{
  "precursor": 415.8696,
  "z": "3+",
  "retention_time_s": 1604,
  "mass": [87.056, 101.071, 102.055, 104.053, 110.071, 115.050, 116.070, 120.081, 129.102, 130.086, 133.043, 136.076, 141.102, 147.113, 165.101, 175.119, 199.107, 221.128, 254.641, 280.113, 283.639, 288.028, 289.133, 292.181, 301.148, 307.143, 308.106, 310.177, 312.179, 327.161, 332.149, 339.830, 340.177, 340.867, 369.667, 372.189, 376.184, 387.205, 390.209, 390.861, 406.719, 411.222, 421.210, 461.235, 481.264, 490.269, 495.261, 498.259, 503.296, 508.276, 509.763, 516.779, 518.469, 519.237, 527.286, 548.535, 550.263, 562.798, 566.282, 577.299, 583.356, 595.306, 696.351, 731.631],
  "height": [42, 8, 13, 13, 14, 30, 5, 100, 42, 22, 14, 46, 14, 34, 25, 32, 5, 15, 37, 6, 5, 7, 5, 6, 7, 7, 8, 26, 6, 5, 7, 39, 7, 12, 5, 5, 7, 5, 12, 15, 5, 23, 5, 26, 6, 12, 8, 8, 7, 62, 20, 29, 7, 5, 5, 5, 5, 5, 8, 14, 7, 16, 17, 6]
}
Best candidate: FC[+57.0215]K[+114.0429]TSPTYK
Match confidence: 99%
Also possible: none found
Modified residues: carbamidomethylation on C2 and a diglycine remnant of ubiquitin on K3
Molecular formula: C55H84N14O17S
Calculated monoisotopic mass: 1244.5860 Da
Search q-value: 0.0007
Protein's organism: Mus musculus
Fragment ions: 120.081 -> immonium F; 508.276 -> y4; 136.076 -> immonium Y; 129.102 -> y1-H2O; 254.641 -> y4++; 147.113 -> y1; 310.177 -> y2; 461.235 -> y7-NH3++; 411.222 -> y3; 130.086 -> y1-NH3; 696.351 -> y6; 595.306 -> y5; 133.043 -> immonium C(cam); 577.299 -> y5-H2O; 490.269 -> y4-H2O; 308.106 -> b2; 280.113 -> a2; 199.107 -> PT internal; 369.667 -> b5++

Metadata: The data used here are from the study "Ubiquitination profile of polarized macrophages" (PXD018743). The origin of the sample is Mus musculus. Conditions of this sample: material: macrophages; treatment: vehicle (PBS); extract: K-ε-GG ubiquitin remnant peptide enrichment. Proteins were cut into peptides with trypsin. Mass spectrometer Q Exactive, fragmentation HCD.